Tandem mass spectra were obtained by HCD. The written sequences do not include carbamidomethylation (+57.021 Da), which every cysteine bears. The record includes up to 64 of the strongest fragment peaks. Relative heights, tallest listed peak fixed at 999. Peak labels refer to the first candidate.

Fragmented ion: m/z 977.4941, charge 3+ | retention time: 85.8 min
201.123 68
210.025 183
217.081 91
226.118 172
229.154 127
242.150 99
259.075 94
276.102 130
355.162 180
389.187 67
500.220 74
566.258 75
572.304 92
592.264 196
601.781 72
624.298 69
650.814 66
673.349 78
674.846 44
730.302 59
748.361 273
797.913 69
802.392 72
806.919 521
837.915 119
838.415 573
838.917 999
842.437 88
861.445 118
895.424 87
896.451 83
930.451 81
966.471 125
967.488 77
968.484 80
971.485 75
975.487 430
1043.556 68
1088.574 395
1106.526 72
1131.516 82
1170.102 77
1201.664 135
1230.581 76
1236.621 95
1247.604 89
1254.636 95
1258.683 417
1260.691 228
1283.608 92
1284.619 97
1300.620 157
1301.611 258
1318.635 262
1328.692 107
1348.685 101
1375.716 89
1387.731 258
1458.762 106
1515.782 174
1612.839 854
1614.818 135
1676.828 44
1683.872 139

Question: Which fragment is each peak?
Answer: 201.123: internal TV; 217.081: internal DT; 226.118: internal APG; 242.150: internal IQ; 259.075: b2-NH3; 276.102: b2; 355.162: internal PGAE; 389.187: b3; 500.220: b4-NH3; 566.258: b10-NH3 2+; 592.264: y5; 624.298: b11 2+; 650.814: b12-H2O 2+; 730.302: b6-NH3; 748.361: y6; 797.913: y15-H2O 2+; 806.919: y15 2+; 842.437: y16 2+; 861.445: y7; 971.485: p-H2O 3+; 975.487: y8; 1088.574: y9; 1131.516: b10-NH3; 1170.102: b22 2+; 1201.664: y10; 1230.581: b11-NH3; 1247.604: b11; 1254.636: b12-CH4SO; 1258.683: y11; 1300.620: b12-H2O; 1301.611: b12-NH3; 1318.635: b12; 1387.731: y12; 1458.762: y13; 1515.782: y14; 1612.839: y15; 1683.872: y16

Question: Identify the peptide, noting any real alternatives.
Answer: QM[+15.9949]IQETKGDTVAPGAEGLLNLRPDDFV
Conf.: 99%

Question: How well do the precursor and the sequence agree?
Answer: Error +3.9 ppm vs. calculated m/z 977.4903.

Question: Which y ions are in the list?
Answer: y5, y6, y7, y8, y9, y10, y11, y12, y13, y14, y15 and y16.

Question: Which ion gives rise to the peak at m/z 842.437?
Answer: The identity of the m/z 842.437 peak is y16 2+: the last 16 residues (APGAEGLLNLRPDDFV), charge 2+.

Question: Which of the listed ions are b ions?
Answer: b2, b3, b11, b12 and b22.